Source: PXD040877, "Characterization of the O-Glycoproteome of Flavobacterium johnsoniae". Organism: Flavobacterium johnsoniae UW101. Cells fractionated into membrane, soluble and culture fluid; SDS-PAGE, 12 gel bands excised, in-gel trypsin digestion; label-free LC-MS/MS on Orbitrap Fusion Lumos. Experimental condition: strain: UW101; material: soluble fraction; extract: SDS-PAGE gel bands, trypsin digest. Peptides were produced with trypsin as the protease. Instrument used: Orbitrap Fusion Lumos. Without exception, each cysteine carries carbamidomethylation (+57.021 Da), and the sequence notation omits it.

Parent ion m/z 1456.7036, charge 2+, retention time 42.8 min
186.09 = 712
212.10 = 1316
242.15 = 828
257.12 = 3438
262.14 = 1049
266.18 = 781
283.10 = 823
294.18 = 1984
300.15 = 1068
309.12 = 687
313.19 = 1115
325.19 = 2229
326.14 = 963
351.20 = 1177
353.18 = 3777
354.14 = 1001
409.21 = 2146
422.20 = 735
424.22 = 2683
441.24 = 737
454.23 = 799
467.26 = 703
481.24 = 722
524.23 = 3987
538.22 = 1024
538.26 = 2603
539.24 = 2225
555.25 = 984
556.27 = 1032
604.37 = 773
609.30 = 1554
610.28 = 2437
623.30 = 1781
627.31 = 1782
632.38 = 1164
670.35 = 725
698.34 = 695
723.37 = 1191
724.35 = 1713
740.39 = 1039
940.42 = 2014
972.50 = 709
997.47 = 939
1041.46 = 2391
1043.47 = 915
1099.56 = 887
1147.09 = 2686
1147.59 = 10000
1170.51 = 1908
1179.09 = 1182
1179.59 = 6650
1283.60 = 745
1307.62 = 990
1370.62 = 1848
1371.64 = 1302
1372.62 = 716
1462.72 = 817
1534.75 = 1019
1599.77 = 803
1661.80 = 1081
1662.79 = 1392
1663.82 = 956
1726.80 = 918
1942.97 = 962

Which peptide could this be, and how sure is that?
QGALADAIGTSQQTISSIETSETVDFDK (highly likely)

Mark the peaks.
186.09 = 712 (b2)
212.10 = 1316 (unassigned)
242.15 = 828 (internal-GAL)
257.12 = 3438 (b3)
262.14 = 1049 (y2)
266.18 = 781 (unassigned)
283.10 = 823 (unassigned)
294.18 = 1984 (unassigned)
300.15 = 1068 (internal-LAD)
309.12 = 687 (unassigned)
313.19 = 1115 (internal-GALA)
325.19 = 2229 (unassigned)
326.14 = 963 (unassigned)
351.20 = 1177 (unassigned)
353.18 = 3777 (b4-17)
354.14 = 1001 (unassigned)
409.21 = 2146 (y3)
422.20 = 735 (unassigned)
424.22 = 2683 (b5-17)
441.24 = 737 (b5)
454.23 = 799 (unassigned)
467.26 = 703 (unassigned)
481.24 = 722 (unassigned)
524.23 = 3987 (y4)
538.22 = 1024 (unassigned)
538.26 = 2603 (b6-18)
539.24 = 2225 (b6-17)
555.25 = 984 (unassigned)
556.27 = 1032 (b6)
604.37 = 773 (unassigned)
609.30 = 1554 (b7-18)
610.28 = 2437 (b7-17)
623.30 = 1781 (y5)
627.31 = 1782 (b7)
632.38 = 1164 (unassigned)
670.35 = 725 (unassigned)
698.34 = 695 (unassigned)
723.37 = 1191 (b8-17)
724.35 = 1713 (y6)
740.39 = 1039 (b8)
940.42 = 2014 (y8)
972.50 = 709 (unassigned)
997.47 = 939 (unassigned)
1041.46 = 2391 (y9)
1043.47 = 915 (unassigned)
1099.56 = 887 (unassigned)
1147.09 = 2686 (unassigned)
1147.59 = 10000 (unassigned)
1170.51 = 1908 (y10)
1179.09 = 1182 (unassigned)
1179.59 = 6650 (unassigned)
1283.60 = 745 (y11)
1307.62 = 990 (unassigned)
1370.62 = 1848 (y12)
1371.64 = 1302 (unassigned)
1372.62 = 716 (unassigned)
1462.72 = 817 (unassigned)
1534.75 = 1019 (unassigned)
1599.77 = 803 (unassigned)
1661.80 = 1081 (unassigned)
1662.79 = 1392 (unassigned)
1663.82 = 956 (unassigned)
1726.80 = 918 (unassigned)
1942.97 = 962 (unassigned)

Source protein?
Transcriptional regulator, XRE family (Fjoh_4874, A5FAA4), residues 25 to 52 (shared; other genes: 1).

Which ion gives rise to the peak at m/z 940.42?
Peak m/z 940.42 -> y8: the last 8 residues (SETVDFDK), charge 1+.

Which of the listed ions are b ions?
b2, b3, b5, b6, b7 and b8.